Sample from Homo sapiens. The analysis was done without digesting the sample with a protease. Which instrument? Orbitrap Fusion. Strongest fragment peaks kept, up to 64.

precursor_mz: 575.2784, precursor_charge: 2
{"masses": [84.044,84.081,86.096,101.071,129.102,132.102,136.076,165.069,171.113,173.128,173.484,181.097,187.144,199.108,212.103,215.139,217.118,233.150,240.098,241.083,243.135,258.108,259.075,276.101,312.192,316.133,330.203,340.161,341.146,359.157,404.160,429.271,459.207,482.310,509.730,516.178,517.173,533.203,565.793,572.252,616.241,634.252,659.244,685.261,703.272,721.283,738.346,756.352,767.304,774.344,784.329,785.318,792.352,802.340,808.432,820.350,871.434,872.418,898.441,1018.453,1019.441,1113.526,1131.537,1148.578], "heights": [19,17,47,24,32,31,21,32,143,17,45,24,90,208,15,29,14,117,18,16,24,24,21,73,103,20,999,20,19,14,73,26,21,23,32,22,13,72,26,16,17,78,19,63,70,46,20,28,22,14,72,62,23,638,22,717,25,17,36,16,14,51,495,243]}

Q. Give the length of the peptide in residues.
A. Number of residues: 10.

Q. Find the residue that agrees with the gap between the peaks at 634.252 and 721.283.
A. Observed 87.031, residue mass 87.032, matched to serine (S).

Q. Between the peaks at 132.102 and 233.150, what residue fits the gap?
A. A gap of 101.048 fits threonine (T), residue mass 101.048.

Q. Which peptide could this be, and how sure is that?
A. M[Oxidation]QQETSVPTL
Confidence in the match: near certain, 99%

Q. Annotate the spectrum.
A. y1 = 132.10, y2 = 233.15, y3 = 330.20, y4 = 429.27, b2 = 276.10, b3 = 404.16, b4 = 533.20, b5 = 634.25, b6 = 721.28, b7 = 820.35, b9 = 1018.45, y2-H2O = 215.14, y3-H2O = 312.19, b2-CH4SO = 212.10, b2-NH3 = 259.08, b3-CH4SO = 340.16, b4-NH3 = 516.18, b5-H2O = 616.24, b6-H2O = 703.27, b7-CH4SO = 756.35, b7-H2O = 802.34, a7 = 792.35, internal PT-CO = 171.11, internal PT-H2O = 181.10, internal PT = 199.11, internal QE-H2O = 240.10, internal QE = 258.11, internal QET-H2O = 341.15, internal QET = 359.16, imm. E-H2O = 84.04, imm. L/I = 86.10, imm. Q = 101.07